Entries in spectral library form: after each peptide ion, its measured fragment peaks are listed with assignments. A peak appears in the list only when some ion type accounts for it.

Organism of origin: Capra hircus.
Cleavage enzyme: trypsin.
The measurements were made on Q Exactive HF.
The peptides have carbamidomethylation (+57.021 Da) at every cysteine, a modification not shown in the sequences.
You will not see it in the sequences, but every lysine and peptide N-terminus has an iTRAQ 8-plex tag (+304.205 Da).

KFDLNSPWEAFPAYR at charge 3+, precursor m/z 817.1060
136.0758 = 0.13 "Imm-Y"
169.0967 = 0.16 "int PA"
175.1193 = 0.46 "y1"
256.1442 = 0.11 "int PW-CO"
284.1396 = 0.15 "int PW"
305.2088 = 0.12 "whole tag"
321.1562 = 0.18 "y2-NH3"
369.2556 = 0.43 "b1++"
387.1670 = 0.11 "int WEA"
413.1809 = 0.18 "int PWE"
442.7911 = 0.14 "b2++"
484.2195 = 0.13 "int PWEA"
489.2454 = 0.36 "y4-NH3"
500.2140 = 0.10 "int SPWE"
500.3039 = 1.00 "b3++"
506.2737 = 0.50 "y4"
556.8485 = 0.13 "b4++"
613.8701 = 0.32 "b5++"
648.3817 = 0.14 "b6-H2O++"
653.3414 = 0.22 "y5"
657.3793 = 0.20 "b6++"
705.9078 = 0.09 "b7++"
724.3724 = 0.57 "y6"
835.4116 = 0.08 "y7-H2O"
853.4136 = 0.40 "y7"
999.5950 = 0.19 "b3"
1039.5042 = 0.29 "y8"
1136.5559 = 0.54 "y9"
1223.5931 = 0.14 "y10"
1337.6429 = 0.09 "y11"
1338.6426 = 0.13 "y11 13C"
1450.6996 = 0.18 "y12"
1565.7324 = 0.09 "y13"
Confidence in the match: 0.99

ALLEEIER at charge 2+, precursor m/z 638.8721
102.0549 = 0.23 "Imm-E"
112.0868 = 0.11 "Imm-R-NH3"
158.0927 = 0.14 "y1-NH3"
175.1190 = 1.00 "y1"
215.1389 = 0.11 "int LE-CO"
243.1317 = 0.23 "int LE"
259.0927 = 0.16 "int EE"
287.1349 = 0.17 "y2-NH3"
304.1628 = 0.09 "y2"
348.2531 = 0.08 "a1"
354.1665 = 0.07 "int LEE-H2O"
372.1764 = 0.23 "int LEE"
376.2460 = 0.72 "b1"
400.2221 = 0.09 "y3-NH3"
417.2457 = 0.30 "y3"
461.3344 = 0.11 "a2"
485.2619 = 0.08 "int LLEE"
489.3296 = 0.39 "b2"
528.2838 = 0.08 "y4-H2O"
546.2884 = 0.32 "y4"
602.4150 = 0.24 "b3"
657.3210 = 0.06 "y5-H2O"
675.3279 = 0.18 "y5"
731.4571 = 0.27 "b4"
788.4149 = 0.34 "y6"
860.4987 = 0.29 "b5"
901.4991 = 0.47 "y7"
Confidence in the match: 0.99

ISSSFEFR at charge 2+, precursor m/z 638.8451
102.0554 = 0.19 "Imm-E"
112.0871 = 0.11 "Imm-R-NH3"
158.0931 = 0.31 "y1-NH3"
175.1194 = 0.86 "y1"
305.1609 = 0.27 "y2-NH3"
305.2112 = 0.29 "whole tag"
322.1879 = 1.00 "y2"
364.1523 = 0.10 "int SFE"
390.3005 = 0.13 "a1"
418.2928 = 0.32 "b1"
451.2376 = 0.14 "y3"
505.3213 = 0.11 "b2"
581.2740 = 0.12 "y4-NH3"
661.3852 = 0.14 "b4-H2O"
679.3926 = 0.12 "b4"
685.3307 = 0.16 "y5"
772.3495 = 0.13 "y6"
859.3987 = 0.73 "y7"
Confidence in the match: 0.99

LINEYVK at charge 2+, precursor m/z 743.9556
136.0757 = 0.41 "Imm-Y"
305.2096 = 0.29 "whole tag"
390.2986 = 0.18 "a1"
418.2929 = 1.00 "b1"
451.3147 = 0.46 "y1"
531.3780 = 0.27 "b2"
550.3843 = 0.17 "y2"
645.4220 = 0.22 "b3"
713.4521 = 0.10 "y3"
746.4663 = 0.10 "a4"
774.4651 = 0.37 "b4"
842.4976 = 0.16 "y4"
909.5266 = 0.09 "a5"
937.5245 = 0.20 "b5"
956.5339 = 0.10 "y5"
1036.5914 = 0.09 "b6"
1069.6123 = 0.08 "y6"
Confidence in the match: 0.99

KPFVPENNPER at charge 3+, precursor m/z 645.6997
175.1189 = 0.41 "y1"
199.1090 = 0.05 "int PE-CO"
217.1333 = 0.19 "int PF-CO"
227.1029 = 0.12 "int PE"
245.1284 = 0.27 "int PF"
369.2557 = 1.00 "b1++"
384.1875 = 0.15 "y3-NH3"
401.2151 = 0.16 "y3"
428.2026 = 0.05 "y7++"
455.1892 = 0.13 "int PENN"
491.3175 = 0.13 "b3++"
498.2347 = 0.07 "y4-NH3"
540.8524 = 0.07 "b4++"
629.3055 = 0.23 "y5"
737.5049 = 0.14 "b1"
758.3425 = 0.14 "y6"
838.3759 = 0.11 "y7-NH3"
855.3950 = 0.79 "y7"
954.4675 = 0.10 "y8"
1101.5354 = 0.09 "y9"
1181.5723 = 0.07 "y10-NH3"
1198.5876 = 0.75 "y10"
Confidence in the match: 0.99

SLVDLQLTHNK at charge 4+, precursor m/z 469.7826
101.0709 = 0.33 "Imm-Q"
110.0712 = 0.46 "Imm-H"
201.1234 = 0.41 "int DL-CO"
214.1555 = 0.08 "int LQ-CO"
215.1022 = 0.11 "int VD"
229.1189 = 0.20 "int DL"
239.1131 = 0.15 "int TH"
242.1496 = 0.18 "int LQ"
252.1099 = 0.06 "int HN"
305.2088 = 0.27 "whole tag"
328.1874 = 0.06 "int LVD"
351.7121 = 0.39 "y3++"
357.1767 = 0.20 "int DLQ"
364.2458 = 0.07 "a1"
392.2416 = 1.00 "b1"
402.2366 = 0.15 "y4++"
451.3149 = 0.30 "y1"
458.7781 = 0.07 "y5++"
477.3299 = 0.24 "a2"
487.3147 = 0.28 "b2-H2O"
505.3257 = 0.70 "b2"
513.8010 = 0.08 "y6-H2O++"
514.2954 = 0.16 "y6-NH3++"
548.3317 = 0.07 "y2-NH3"
565.3572 = 0.54 "y2"
579.3502 = 0.06 "y7++"
604.3978 = 0.08 "b3"
636.8637 = 0.06 "y8++"
702.4168 = 0.31 "y3"
719.4222 = 0.22 "b4"
803.4611 = 0.24 "y4"
916.5486 = 0.10 "y5"
Confidence in the match: 0.99